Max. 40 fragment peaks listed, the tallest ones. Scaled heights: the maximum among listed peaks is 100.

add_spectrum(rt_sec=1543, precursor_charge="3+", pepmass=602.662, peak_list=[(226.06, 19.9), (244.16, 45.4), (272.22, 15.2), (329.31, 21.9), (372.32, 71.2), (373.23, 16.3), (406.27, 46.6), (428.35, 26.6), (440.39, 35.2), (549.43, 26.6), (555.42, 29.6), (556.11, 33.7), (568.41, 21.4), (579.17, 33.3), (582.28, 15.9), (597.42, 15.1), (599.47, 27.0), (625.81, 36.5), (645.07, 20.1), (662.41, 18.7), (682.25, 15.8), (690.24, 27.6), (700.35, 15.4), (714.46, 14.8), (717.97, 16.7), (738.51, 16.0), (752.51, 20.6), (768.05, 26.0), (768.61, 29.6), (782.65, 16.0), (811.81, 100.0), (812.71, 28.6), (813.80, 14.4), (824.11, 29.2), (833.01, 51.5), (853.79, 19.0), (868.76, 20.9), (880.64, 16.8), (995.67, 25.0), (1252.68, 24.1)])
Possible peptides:
1. KAAEGVKPVDKPDVQPQ (0.70)
Observed mass: 1804.964 Da
Fragment matches: 244.16: y2, 372.32: y3, 811.81: y7, 406.27: y7^2, 625.81: y11^2, 768.61: y14^2, 556.11: b6, 880.64: b9, 995.67: b10, 717.97: b14^2, 568.41: y5-H2O, 373.23: y3+i, 812.71: y7+i

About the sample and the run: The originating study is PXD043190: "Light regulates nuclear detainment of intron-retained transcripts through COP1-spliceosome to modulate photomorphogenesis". The specimen is from Arabidopsis thaliana. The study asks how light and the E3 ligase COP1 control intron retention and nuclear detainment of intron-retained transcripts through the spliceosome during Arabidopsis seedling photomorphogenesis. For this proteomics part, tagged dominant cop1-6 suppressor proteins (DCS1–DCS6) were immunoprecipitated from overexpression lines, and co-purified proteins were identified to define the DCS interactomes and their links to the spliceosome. Recorded for this sample: genotype: DCS4 overexpression (Flag tag); treatment: immunoprecipitation bait DCS4 (Flag tag). Protein digestion was performed with trypsin. The mass spectrometer used was Orbitrap Fusion, with HCD as the fragmentation method. Fragments were measured at unit resolution, so match them within 0.5 m/z.